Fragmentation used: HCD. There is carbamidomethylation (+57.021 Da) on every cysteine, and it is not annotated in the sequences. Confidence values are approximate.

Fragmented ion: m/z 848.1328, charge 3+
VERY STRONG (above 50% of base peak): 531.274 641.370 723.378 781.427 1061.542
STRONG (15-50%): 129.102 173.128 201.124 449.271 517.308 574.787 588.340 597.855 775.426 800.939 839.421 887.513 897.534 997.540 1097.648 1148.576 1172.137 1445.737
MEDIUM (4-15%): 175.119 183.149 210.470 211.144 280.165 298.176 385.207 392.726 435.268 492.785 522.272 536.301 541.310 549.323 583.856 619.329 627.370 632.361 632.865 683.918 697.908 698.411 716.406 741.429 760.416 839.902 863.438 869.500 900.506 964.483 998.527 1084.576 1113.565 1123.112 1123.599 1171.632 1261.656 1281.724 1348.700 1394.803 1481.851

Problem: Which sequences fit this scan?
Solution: SLPPHQKVPLPSLSPTM(ox)QAGTIAR - 0.99

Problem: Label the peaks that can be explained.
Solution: 175.119 -> y1 +R; 517.308 -> y5; 588.340 -> y6 +A; 716.406 -> y7 +Q; 863.438 -> y8 +M(ox); 964.483 -> y9 +T; 1061.542 -> y10 +P; 531.274 -> y10^2; 1148.576 -> y11 +S; 574.787 -> y11^2; 1261.656 -> y12 +L; 1348.700 -> y13 +S; 1445.737 -> y14 +P; 723.378 -> y14^2; 1123.112 -> y21^2; 1171.632 -> y22^2 +P; 201.124 -> b2 +SL; 298.176 -> b3 +P; 887.513 -> b8; 492.785 -> b9^2 +P; 1097.648 -> b10 +L; 549.323 -> b10^2; 597.855 -> b11^2 +P; 1281.724 -> b12 +S; 641.370 -> b12^2; 1394.803 -> b13 +L; 697.908 -> b13^2; 1481.851 -> b14 +S; 741.429 -> b14^2; 522.272 -> y10-18^2; 1084.576 -> y11-64; 997.540 -> y19-17^2; 280.165 -> b3-18; 869.500 -> b8-18; 632.361 -> b12-18^2; 632.865 -> b12-17^2; 781.427 -> b15-17^2; 173.128 -> a2; 183.149 -> LP-28 internal; 211.144 -> LP internal; 385.207 -> PSLS internal; 698.411 -> b13^2 isotope; 1172.137 -> y22^2 isotope

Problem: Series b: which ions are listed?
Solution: b2, b3, b8, b9, b10, b11, b12, b13 and b14.

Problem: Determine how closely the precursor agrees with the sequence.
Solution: The deviation from the calculated m/z of 848.1319 is +1.1 ppm.

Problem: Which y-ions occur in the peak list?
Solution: y1, y5, y6, y7, y8, y9, y10, y11, y12, y13, y14, y21 and y22.